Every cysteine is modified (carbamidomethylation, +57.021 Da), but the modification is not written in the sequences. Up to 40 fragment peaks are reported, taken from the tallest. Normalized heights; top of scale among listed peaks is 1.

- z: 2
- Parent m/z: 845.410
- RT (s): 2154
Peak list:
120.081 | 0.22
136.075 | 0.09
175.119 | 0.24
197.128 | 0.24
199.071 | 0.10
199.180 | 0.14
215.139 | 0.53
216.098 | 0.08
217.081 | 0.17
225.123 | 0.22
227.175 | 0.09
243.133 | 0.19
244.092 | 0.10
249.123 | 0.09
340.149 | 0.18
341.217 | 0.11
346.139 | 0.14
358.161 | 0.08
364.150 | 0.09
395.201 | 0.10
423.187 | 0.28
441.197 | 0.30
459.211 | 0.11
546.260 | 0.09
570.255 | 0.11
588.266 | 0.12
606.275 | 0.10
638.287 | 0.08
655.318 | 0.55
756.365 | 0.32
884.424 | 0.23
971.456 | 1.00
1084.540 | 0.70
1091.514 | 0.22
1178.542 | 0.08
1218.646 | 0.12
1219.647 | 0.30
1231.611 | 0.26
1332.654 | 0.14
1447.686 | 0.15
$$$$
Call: EIDTFLSQTPYGYR
Reliability: high
Modifications: none | Formula: C77H112N18O25 | Backbone bonds with an ion: 10 of 13 | Source protein: Glutaminyl-peptide cyclotransferase (QPCT, Q16769) | Residues: 105-118 | Precursor neutral mass: 1688.805 Da | Order taken from the database: E1-I2, P10-Y11, G12-Y13
Matched peaks:
971.46  y8
1084.54  y9
655.32  y5
215.14  a2
756.37  y6
441.20  b4-H2O
1231.61  y10
175.12  y1
884.42  y7
120.08  immonium F
225.12  b2-H2O
243.13  b2
340.15  b3-H2O
217.08  int. DT
1447.69  y12
346.14  int. DTF-H2O
1332.65  y11
588.27  b5-H2O
459.21  b4
395.20  y3
199.07  int. DT-H2O
606.28  b5
249.12  int. TF
364.15  int. DTF
136.08  immonium Y
358.16  b3
638.29  y5-NH3
216.10  int. SQ

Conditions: The sample analysed here came from Homo sapiens. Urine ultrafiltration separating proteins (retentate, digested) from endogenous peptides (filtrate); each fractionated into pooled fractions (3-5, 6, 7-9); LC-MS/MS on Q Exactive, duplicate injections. Experimental condition: material: urine; clinical group: healthy; extract: protein fraction (ultrafiltration retentate, digested); fraction: fraction 3-5; method: LC-MS/MS, Q Exactive. The data were collected using HCD fragmentation.